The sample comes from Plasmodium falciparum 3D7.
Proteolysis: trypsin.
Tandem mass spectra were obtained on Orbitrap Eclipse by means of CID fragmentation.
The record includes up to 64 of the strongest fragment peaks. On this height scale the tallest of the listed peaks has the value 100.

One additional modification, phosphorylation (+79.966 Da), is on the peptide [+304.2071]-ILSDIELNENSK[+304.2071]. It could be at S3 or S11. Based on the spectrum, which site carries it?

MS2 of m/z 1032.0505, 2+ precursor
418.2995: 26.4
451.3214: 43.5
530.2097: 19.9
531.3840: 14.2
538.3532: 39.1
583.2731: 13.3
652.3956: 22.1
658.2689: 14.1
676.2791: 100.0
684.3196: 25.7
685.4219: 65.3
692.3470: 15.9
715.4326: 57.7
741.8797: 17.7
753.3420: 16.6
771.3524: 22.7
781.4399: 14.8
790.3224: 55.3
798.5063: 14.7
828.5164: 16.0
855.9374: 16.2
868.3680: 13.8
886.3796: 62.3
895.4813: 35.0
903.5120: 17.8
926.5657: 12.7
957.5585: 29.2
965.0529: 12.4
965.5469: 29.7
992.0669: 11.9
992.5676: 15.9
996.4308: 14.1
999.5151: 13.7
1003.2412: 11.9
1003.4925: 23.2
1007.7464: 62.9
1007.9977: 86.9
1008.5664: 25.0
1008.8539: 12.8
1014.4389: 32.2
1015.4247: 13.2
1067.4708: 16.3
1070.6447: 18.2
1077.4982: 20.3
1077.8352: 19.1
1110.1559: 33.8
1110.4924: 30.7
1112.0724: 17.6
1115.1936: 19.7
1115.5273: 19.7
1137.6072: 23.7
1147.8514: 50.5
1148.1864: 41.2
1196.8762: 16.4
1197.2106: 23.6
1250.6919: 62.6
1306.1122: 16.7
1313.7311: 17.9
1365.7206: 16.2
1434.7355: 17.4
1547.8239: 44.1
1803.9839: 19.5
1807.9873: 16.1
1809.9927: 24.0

The site of modification is S3; the peptide is [+304.2071]-ILS[+79.9663]DIELNENSK[+304.2071]. The evidence from y2 at 538.3532, y5 at 895.4813 and y8 at 1250.6919 fits S3 and not S11.

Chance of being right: 0.99
Peak assignments: y1 at 451.3214; y2 at 538.3532; y3 at 652.3956; y4 at 781.4399; y5 at 895.4813; y6 at 1008.5664; y7 at 1137.6072; y8 at 1250.6919; y9 at 1365.7206; b1 at 418.2995; b2 at 531.3840; y10-H3PO4 at 1434.7355; y11-H3PO4 at 1547.8239; b4-H3PO4 at 715.4326; b5-H3PO4 at 828.5164; b6-H3PO4 at 957.5585; b7-H3PO4 at 1070.6447; b9-H3PO4 at 1313.7311